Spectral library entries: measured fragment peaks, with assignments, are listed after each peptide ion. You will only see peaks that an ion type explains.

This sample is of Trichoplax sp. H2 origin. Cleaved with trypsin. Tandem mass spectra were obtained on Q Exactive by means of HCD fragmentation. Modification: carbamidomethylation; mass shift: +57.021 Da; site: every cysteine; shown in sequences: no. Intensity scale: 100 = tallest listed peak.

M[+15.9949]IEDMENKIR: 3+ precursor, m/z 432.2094
102.055 : 62 "imm E",
104.053 : 32 "imm M",
175.119 : 100 "y1",
233.132 : 54 "a2",
265.675 : 33 "y4^2",
288.202 : 49 "y2",
395.715 : 38 "y6^2",
410.877 : 60 "prec-CH4SO^3",
441.201 : 11 "b4-CH4SO",
453.230 : 11 "y7^2",
508.745 : 43 "y8-H2O^2",
517.749 : 11 "y8^2",
530.339 : 42 "y4",
790.433 : 9 "y6"
Confidence: 99%

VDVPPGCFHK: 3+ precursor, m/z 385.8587
84.081 : 82 "imm K-NH3",
101.108 : 5 "imm K",
110.071 : 68 "imm H",
120.081 : 100 "imm F",
129.102 : 66 "y1-H2O",
130.086 : 27 "y1-NH3",
147.112 : 39 "y1",
187.107 : 63 "a2",
215.102 : 28 "b2",
284.172 : 6 "y2",
373.176 : 28 "y6^2",
421.702 : 48 "y7^2",
599.241 : 6 "internal PGCFH",
648.294 : 6 "y5",
696.287 : 8 "internal PPGCFH",
745.342 : 47 "y6",
842.390 : 5 "y7"
Confidence: 99%

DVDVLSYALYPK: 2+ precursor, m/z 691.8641
129.103 : 12 "y1-H2O",
136.075 : 8 "imm Y",
147.112 : 32 "y1",
157.133 : 15 "internal AL-CO",
185.128 : 9 "internal AL",
187.107 : 100 "a2",
215.103 : 35 "b2",
244.165 : 35 "y2",
330.128 : 54 "b3",
407.228 : 12 "y3",
429.200 : 9 "b4",
435.225 : 10 "internal LSYA",
841.447 : 10 "y7",
954.520 : 25 "y8"
Confidence: 99%

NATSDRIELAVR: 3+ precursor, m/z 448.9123
102.055 : 6 "imm E",
158.092 : 72 "a2",
175.119 : 62 "y1",
186.087 : 19 "b2",
257.160 : 7 "y2-NH3",
345.224 : 14 "y3",
428.770 : 23 "y7^2",
458.307 : 23 "y4",
486.280 : 7 "y8^2",
529.801 : 52 "y9^2",
580.324 : 100 "y10^2",
587.351 : 7 "y5",
615.840 : 16 "y11^2",
700.433 : 5 "y6"
Confidence: 99%

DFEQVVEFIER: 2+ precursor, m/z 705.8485
101.071 : 13 "imm Q",
102.055 : 7 "imm E",
120.081 : 63 "imm F",
175.118 : 35 "y1",
200.140 : 4 "internal QV-CO",
201.123 : 6 "internal VE-CO",
215.138 : 5 "internal IE-CO",
228.133 : 4 "internal QV",
229.117 : 8 "internal VE",
235.107 : 100 "a2",
240.097 : 25 "internal EQ-H2O",
243.132 : 3 "internal IE",
258.108 : 23 "internal EQ",
263.102 : 45 "b2",
277.118 : 6 "internal FE",
304.160 : 12 "y2",
392.144 : 19 "b3",
417.244 : 7 "y3",
501.274 : 7 "y8-H2O^2",
520.200 : 16 "b4",
564.314 : 32 "y4",
619.270 : 5 "b5",
693.354 : 35 "y5",
792.422 : 70 "y6",
891.490 : 41 "y7",
1019.544 : 28 "y8",
1148.584 : 7 "y9"
Confidence: 99%